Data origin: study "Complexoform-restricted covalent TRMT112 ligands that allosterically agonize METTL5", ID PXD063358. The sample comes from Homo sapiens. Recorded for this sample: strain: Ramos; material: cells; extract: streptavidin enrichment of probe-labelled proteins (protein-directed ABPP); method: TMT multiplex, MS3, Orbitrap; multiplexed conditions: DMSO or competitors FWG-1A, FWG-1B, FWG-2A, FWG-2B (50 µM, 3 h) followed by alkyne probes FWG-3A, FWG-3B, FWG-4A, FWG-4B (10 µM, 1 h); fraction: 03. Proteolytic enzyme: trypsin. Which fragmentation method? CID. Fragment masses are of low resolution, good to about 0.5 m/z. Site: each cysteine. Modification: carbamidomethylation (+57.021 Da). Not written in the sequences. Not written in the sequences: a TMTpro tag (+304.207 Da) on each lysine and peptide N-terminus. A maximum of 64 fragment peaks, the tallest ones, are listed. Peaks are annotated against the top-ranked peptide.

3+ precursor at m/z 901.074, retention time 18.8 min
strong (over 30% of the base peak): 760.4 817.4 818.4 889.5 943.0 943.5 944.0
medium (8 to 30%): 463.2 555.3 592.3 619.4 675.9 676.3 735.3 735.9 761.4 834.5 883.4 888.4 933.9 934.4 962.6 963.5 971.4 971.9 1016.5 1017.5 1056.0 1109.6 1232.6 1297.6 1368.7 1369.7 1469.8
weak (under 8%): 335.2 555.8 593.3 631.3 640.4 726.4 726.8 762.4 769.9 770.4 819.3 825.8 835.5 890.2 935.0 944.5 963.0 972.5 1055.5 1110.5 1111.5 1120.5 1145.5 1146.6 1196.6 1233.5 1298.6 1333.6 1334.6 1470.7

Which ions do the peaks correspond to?
ion	m/z
y2+	335.2
y3+	463.2
b7++	555.3
y4+	592.3
y4+ isotope	593.3
b3+	619.4
b11-H2O++	726.4
b11++	735.3
y6+	760.4
y6+ isotope	761.4
b12-H2O++	769.9
y7+	817.4
y7+ isotope	818.4
b5+	834.5
b5+ isotope	835.5
y8+	888.4
b15-H2O++	933.9
b15++	943.0
b6+	962.6
b16++	971.9
y9+	1016.5
y9+ isotope	1017.5
b18++	1055.5
b7+	1109.6
b7+ isotope	1110.5
y10+	1145.5
y10+ isotope	1146.6
b8+	1196.6
y11+	1232.6
y11+ isotope	1233.5
b9+	1297.6
b9+ isotope	1298.6
y12+	1333.6
y12+ isotope	1334.6
b10+	1368.7
b10+ isotope	1369.7
b11+	1469.8
b11+ isotope	1470.7

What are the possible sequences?
GQESQQM[Oxidation]STATSEQAGPAEQCR
Assignment confidence: 0.99

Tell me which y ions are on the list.
y2, y3, y4, y6, y7, y8, y9, y10, y11 and y12.

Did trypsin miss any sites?
None present.